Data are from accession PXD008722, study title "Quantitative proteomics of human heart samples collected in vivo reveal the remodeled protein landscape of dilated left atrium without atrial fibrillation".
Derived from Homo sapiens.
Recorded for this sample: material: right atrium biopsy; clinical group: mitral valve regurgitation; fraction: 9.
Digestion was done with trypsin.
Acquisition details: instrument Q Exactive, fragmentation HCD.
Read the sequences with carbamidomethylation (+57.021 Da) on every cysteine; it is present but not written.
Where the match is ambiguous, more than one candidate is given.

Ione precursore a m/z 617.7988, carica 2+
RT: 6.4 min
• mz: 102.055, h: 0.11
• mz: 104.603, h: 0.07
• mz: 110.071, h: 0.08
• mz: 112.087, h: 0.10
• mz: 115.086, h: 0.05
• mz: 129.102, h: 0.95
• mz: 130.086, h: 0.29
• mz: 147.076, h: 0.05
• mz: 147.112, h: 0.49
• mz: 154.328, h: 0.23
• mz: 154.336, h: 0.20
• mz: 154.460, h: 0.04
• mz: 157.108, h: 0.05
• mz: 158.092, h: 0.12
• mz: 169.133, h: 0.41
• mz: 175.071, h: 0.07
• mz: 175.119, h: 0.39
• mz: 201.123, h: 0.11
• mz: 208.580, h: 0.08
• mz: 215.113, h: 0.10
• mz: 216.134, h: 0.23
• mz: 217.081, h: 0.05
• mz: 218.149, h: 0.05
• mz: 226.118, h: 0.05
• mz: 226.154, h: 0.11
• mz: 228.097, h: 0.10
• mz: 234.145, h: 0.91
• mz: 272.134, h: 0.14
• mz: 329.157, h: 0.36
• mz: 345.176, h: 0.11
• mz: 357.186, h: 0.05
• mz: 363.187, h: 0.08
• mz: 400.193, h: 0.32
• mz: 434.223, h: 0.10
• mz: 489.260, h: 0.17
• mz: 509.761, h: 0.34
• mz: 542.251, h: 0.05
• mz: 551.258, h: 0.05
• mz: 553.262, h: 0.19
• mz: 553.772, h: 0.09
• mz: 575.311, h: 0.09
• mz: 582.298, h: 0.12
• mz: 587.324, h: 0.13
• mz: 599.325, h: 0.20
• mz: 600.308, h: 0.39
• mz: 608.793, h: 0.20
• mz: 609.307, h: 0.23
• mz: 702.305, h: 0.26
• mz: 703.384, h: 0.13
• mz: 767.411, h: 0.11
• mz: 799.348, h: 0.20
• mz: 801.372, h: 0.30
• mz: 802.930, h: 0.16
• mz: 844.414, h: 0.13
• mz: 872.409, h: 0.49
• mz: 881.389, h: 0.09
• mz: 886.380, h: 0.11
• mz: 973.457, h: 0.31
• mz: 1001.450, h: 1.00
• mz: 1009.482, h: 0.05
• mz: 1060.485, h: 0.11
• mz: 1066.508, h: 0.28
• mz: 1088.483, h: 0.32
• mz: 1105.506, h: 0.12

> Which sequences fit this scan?
SEERAEVAESK (very strong)

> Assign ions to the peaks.
y1: 147.112
y2: 234.145
y3: 363.187
y4: 434.223
y9(2+): 509.761
b2: 217.081
b6: 702.305
b7: 801.372
b8: 872.409
b9: 1001.450
b10: 1088.483
y1-H2O: 129.102
y1-NH3: 130.086
y2-H2O: 216.134
y3-H2O: 345.176
a8: 844.414
a9: 973.457
a10: 1060.485
p-H2O(2+): 608.793
internal ERA: 357.186
imm E: 102.055
imm R-NH3: 112.087

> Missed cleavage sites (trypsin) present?
1 missed: after R4.